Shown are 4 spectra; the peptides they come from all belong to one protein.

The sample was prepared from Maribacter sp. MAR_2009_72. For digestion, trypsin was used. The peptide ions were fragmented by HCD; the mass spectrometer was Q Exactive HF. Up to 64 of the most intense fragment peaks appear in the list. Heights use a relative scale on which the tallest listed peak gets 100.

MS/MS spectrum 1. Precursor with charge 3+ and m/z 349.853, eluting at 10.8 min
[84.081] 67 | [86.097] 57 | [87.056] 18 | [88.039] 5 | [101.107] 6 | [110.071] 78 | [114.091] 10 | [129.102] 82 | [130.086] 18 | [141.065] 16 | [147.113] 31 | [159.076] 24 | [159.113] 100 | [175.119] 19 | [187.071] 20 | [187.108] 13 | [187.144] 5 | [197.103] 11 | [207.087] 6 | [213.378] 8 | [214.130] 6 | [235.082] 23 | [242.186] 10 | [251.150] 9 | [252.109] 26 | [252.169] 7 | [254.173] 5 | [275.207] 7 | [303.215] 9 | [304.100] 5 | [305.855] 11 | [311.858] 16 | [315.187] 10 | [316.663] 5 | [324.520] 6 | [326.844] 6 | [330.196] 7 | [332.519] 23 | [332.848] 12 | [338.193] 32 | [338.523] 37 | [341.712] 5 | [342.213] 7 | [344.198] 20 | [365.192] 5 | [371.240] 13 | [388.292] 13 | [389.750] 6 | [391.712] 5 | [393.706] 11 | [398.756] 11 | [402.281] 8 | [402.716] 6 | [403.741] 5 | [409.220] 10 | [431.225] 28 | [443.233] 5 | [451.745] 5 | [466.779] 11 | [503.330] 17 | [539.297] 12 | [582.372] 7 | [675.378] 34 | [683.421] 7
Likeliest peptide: SVGEGDTVKR, 0.99
Fragment assignments: 159.113 = a2, 84.081 = imm. K-NH3, 675.378 = y6, 338.193 = y6 2+, 431.225 = y8 2+, 175.119 = y1, 503.330 = y4, 187.108 = b2, 393.706 = y7-H2O 2+, 303.215 = y2, 402.281 = y3, 252.169 = y4 2+, 101.107 = imm. K, 402.716 = y7 2+, 88.039 = imm. D

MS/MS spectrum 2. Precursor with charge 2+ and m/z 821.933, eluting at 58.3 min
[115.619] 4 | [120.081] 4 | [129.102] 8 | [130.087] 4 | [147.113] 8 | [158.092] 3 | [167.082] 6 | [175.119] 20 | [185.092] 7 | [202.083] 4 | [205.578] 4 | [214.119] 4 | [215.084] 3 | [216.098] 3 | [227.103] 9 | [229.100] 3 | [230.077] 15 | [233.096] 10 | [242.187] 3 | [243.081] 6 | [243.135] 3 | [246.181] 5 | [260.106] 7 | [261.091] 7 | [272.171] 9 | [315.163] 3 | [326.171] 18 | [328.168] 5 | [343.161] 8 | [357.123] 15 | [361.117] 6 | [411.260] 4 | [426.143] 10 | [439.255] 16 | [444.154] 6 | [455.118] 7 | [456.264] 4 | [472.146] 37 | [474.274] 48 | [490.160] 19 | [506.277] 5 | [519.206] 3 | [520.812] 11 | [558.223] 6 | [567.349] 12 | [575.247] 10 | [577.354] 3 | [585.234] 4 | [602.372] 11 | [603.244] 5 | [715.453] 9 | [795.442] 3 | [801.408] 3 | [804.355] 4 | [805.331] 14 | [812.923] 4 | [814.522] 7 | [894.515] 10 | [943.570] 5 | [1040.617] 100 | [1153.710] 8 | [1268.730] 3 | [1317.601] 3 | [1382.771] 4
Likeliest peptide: EMNDLPEVLKPMVK, 0.99
Fragment assignments: 1040.617 = y9, 474.274 = y4, 472.146 = b4-H2O, 490.160 = b4, 326.171 = int. DLP, 439.255 = int. LPEV, 230.077 = int. ND, 357.123 = b3-H2O, 567.349 = int. PEVLK, 520.812 = y9 2+, 602.372 = y5, 233.096 = a2, 575.247 = a5, 227.103 = int. PE, 715.453 = y6, 343.161 = int. NDL, 129.102 = y1-H2O, 1153.710 = y10, 147.113 = y1, 261.091 = b2, 814.522 = y7, 243.081 = b2-H2O, 361.117 = int. MND, 603.244 = b5, 246.181 = y2, 328.168 = int. PMV, 943.570 = y8, 202.083 = int. ND-CO, 812.923 = prec-H2O 2+, 1382.771 = y12, 585.234 = b5-H2O, 130.087 = y1-NH3, 456.264 = y4-H2O, 1268.730 = y11, 229.100 = int. PM, 242.187 = int. LK, 577.354 = y10 2+

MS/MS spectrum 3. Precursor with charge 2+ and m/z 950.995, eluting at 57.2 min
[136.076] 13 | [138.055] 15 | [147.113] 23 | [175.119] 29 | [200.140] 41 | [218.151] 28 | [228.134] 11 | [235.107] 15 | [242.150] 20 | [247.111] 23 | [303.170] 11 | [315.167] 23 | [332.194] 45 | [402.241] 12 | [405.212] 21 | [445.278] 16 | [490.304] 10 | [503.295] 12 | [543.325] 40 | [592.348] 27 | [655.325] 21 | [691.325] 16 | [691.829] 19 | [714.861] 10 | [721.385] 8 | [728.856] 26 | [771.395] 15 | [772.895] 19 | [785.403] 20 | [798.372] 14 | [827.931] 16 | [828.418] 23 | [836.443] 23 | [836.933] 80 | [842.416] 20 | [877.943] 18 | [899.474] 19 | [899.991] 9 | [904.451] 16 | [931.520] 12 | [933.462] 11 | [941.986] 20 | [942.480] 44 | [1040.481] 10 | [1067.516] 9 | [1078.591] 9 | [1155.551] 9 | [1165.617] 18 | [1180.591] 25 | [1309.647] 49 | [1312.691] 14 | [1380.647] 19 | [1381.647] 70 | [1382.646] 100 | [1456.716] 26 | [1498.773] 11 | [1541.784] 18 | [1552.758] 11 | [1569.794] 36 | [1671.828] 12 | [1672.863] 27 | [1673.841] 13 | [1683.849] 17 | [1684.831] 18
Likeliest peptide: VKEFERDYLEFLNAK, 0.98
Fragment assignments: 1309.647 = b10, 332.194 = y3, 942.480 = prec-NH3 2+, 200.140 = y2-H2O, 1569.794 = b12, 218.151 = y2, 592.348 = y5, 1456.716 = b11, 728.856 = b11 2+, 1180.591 = b9, 315.167 = y3-NH3, 147.113 = y1, 828.418 = y13-H2O 2+, 405.212 = int. KEF, 655.325 = b10 2+, 785.403 = b12 2+, 941.986 = prec-H2O 2+, 842.416 = b13 2+, 772.895 = y12 2+, 877.943 = b14 2+, 1683.849 = b13, 445.278 = y4, 904.451 = b7, 136.076 = imm. Y, 1673.841 = y13, 228.134 = int. LN, 1552.758 = b12-NH3, 1067.516 = b8, 721.385 = y6

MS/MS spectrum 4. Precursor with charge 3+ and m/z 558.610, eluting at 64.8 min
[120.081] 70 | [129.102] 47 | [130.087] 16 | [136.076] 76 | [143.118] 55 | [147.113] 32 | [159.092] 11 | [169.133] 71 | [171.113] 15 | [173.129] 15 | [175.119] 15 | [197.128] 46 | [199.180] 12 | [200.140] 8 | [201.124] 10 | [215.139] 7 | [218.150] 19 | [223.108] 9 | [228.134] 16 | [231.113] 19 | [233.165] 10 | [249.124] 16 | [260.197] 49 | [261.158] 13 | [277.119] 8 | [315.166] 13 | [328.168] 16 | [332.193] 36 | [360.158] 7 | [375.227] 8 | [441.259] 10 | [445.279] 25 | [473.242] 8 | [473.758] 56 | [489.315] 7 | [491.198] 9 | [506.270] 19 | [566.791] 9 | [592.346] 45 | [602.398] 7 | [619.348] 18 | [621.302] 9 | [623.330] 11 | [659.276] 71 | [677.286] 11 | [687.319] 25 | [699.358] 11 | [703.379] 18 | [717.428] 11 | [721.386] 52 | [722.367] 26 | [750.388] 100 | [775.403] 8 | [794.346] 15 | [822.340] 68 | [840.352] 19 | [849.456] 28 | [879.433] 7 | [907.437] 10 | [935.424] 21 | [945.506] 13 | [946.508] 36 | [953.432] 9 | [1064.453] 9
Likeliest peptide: EFERDYLEFLNAK, 0.99
Fragment assignments: 136.076 = imm. Y, 659.276 = b5-H2O, 120.081 = imm. F, 822.340 = b6-H2O, 721.386 = y6, 129.102 = y1-H2O, 592.346 = y5, 332.193 = y3, 147.113 = y1, 445.279 = y4, 935.424 = b7-H2O, 218.150 = y2, 840.352 = b6, 703.379 = y6-H2O, 228.134 = int. LN, 130.087 = y1-NH3, 249.124 = a2, 315.166 = y3-NH3, 261.158 = int. FL, 699.358 = y11 2+, 677.286 = b5, 201.124 = y2-NH3, 233.165 = int. FL-CO, 953.432 = b7, 277.119 = b2, 200.140 = y2-H2O

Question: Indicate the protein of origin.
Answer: ATP synthase subunit alpha (atpA, A0ABY0UWU8, Maribacter dokdonensis).

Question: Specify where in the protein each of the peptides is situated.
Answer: SVGEGDTVKR (82-91), EMNDLPEVLKPMVK (320-333), VKEFERDYLEFLNAK (478-492), EFERDYLEFLNAK (480-492).

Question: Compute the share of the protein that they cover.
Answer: Coverage: 39 of 526 residues, 7%.